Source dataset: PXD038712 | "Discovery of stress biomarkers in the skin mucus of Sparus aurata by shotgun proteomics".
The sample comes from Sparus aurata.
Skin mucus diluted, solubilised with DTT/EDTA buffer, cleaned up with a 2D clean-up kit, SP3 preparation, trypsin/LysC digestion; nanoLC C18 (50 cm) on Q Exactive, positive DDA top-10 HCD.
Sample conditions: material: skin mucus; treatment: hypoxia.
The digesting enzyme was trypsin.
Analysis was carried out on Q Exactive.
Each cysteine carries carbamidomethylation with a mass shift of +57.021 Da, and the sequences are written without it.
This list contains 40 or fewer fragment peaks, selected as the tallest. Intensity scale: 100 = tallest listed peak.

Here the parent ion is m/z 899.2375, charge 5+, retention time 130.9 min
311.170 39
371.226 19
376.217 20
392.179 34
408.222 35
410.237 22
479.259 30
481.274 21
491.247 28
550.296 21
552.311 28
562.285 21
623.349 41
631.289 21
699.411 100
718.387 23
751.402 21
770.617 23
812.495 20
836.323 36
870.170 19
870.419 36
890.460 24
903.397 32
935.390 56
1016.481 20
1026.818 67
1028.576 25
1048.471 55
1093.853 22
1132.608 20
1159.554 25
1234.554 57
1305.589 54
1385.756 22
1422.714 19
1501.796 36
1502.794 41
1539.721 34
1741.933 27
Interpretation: TQTAVASEDIPTSLPEAESLLAQHESIKNEVDNYKEDYEK
Chance of being right: 60%
Measured neutral mass: 4491.151 Da
Peak labels: b9 903.397, b10 1016.481, y26+++ 1026.818, y30+++ 1159.554, y26++ 1539.721